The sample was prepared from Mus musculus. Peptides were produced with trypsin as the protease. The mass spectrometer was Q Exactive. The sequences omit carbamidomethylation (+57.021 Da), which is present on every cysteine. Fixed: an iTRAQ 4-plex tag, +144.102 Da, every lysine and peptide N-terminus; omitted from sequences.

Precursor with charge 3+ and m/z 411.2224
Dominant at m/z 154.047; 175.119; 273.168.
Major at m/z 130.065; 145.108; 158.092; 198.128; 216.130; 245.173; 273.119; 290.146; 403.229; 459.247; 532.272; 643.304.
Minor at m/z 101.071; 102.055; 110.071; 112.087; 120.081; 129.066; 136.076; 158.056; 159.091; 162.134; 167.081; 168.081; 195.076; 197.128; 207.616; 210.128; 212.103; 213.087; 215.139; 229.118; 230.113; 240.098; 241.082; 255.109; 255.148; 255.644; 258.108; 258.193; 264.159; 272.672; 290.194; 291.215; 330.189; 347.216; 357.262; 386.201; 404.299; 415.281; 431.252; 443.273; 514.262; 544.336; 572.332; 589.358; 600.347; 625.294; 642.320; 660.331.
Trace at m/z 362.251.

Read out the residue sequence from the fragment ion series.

Precursor neutral mass is 1230.645 Da (m/z 411.2224, charge state 3+).

Stepping through the y ions from the C-terminus, beginning from water plus a proton (19.018):
y1 175.119: +156.101 = R
y2 290.146: +115.027 = D
y3 403.229: +113.083 = L/I
y4 532.272: +129.043 = E
y5 660.331: +128.059 = Q
Last y -> MH+ (whole peptide): 571.32 = a gap, left open

From a start of one proton (1.007), the b ions read from the N-terminal end:
b1 273.168: +272.161 = Q with the terminal +144.10
b2 459.247: +186.079 = W
b3 572.332: +113.085 = L/I

Result: QWLQEIDR, 1230.648 Da (calculated). The mass differences alone cannot distinguish L from I.

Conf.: confident
Matched peaks:
ion	m/z
y1 +R	175.119
y2 +D	290.146
y3 +I	403.229
y4 +E	532.272
y5 +Q	660.331
b1 +Q	273.168
b2 +W	459.247
b3 +L	572.332
y1-NH3	158.092
y2-NH3	273.119
y3-NH3	386.201
y4-H2O	514.262
y5-H2O	642.320
y5-NH3	643.304
a1	245.173
a2	431.252
a3	544.336
ID internal	229.118
QE-CO internal	230.113
QE-H2O internal	240.098
QE internal	258.108
Imm-Q	101.071
Imm-E	102.055
Imm-R-NH3	112.087
Imm-W	159.091
whole tag	145.108